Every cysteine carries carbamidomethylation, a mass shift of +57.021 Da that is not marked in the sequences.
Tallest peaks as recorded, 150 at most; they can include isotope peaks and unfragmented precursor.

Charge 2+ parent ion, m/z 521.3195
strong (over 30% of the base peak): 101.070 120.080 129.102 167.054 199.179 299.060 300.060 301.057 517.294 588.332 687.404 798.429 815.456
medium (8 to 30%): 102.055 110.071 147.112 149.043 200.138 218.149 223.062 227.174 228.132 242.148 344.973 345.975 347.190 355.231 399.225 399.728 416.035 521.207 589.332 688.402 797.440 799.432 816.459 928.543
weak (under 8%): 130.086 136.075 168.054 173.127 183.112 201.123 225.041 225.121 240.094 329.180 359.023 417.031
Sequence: ILQVAGIEAK
Match confidence: firm
Close rivals: none
Formula: C47H84N12O14
Theoretical neutral mass: 1040.6230 Da
Mass error: +1.4 ppm
Explained intensity: 64%
Cleavages seen: 8 of 9
Source protein: Na(+)-translocating NADH-quinone reductase subunit C (nqrC, P0C6E0)
Matched peaks:
- a_2, 199.179
- y_6, 588.332
- y_7, 687.404
- y_8-NH3, 798.429
- y_8, 815.456
- y_1-H2O, 129.102
- Q immonium, 101.070
- y_5, 517.294
- b_2, 227.174
- y_2, 218.149
- y_7 13C, 688.402
- y_1, 147.112
- b_3, 355.231
- y_8-NH3 13C, 799.432
- y_8 13C, 816.459
- y_8-H2O++, 399.225
- internal LQ, 242.148
- y_3, 347.190
- y_8-H2O, 797.440
- y_6 13C, 589.332
- y_2-H2O, 200.138
- y_9, 928.543
- internal QV, 228.132
- E immonium, 102.055
- y_8-H2O++ 13C, 399.728
- y_1-NH3, 130.086
- y_2-NH3, 201.123
- y_3-H2O, 329.180

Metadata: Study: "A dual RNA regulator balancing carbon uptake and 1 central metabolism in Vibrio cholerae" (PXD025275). Taxonomy: Vibrio cholerae O1 biovar El Tor str. N16961. Sample details: material: cell lysate immunoprecipitate; genotype: wild type with empty vector control; treatment: anti-FLAG pull-down; medium: LB; time: mid-log phase. Proteins were proteolysed with trypsin. Which instrument and fragmentation? Q Exactive Plus and HCD.